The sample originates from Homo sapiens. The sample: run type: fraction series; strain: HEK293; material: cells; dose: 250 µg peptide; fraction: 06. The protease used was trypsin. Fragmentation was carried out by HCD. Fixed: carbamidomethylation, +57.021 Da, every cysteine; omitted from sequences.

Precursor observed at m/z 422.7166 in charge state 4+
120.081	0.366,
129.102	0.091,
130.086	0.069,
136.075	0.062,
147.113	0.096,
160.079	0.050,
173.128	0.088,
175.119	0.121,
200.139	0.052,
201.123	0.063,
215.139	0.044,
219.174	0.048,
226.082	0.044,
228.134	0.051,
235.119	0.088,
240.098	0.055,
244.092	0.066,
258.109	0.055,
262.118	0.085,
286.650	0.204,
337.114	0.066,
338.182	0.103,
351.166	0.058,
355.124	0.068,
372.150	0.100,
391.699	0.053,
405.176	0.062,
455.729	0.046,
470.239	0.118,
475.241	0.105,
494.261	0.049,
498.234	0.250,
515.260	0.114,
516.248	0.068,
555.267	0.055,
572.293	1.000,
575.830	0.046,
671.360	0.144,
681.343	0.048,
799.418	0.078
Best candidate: FNLTGLNEQVPHYR [confident, 99%]
Modified residues: none
Chemical formula: C76H114N22O22
Mass error: -6.2 ppm
Share of listed intensity explained: 71%
Stretches of unproven order: F1-N2, L3-E8
Peak identities:
  572.293 y4
  120.081 imm. F
  286.650 y4^2
  671.360 y5
  175.119 y1
  515.260 b5-H2O
  475.241 y3
  338.182 y2
  372.150 int(NEQ)
  235.119 int(PH)
  262.118 b2
  799.418 y6
  516.248 b5-NH3
  244.092 int(NE)
  136.075 imm. Y
  240.098 int(EQ-H2O)
  555.267 y4-NH3
  258.109 int(EQ)
  391.699 y6-NH3^2
  200.139 int(NL-CO)
  228.134 int(NL)
  455.729 y7-H2O^2
  226.082 int(NE-H2O)
  215.139 int(LT)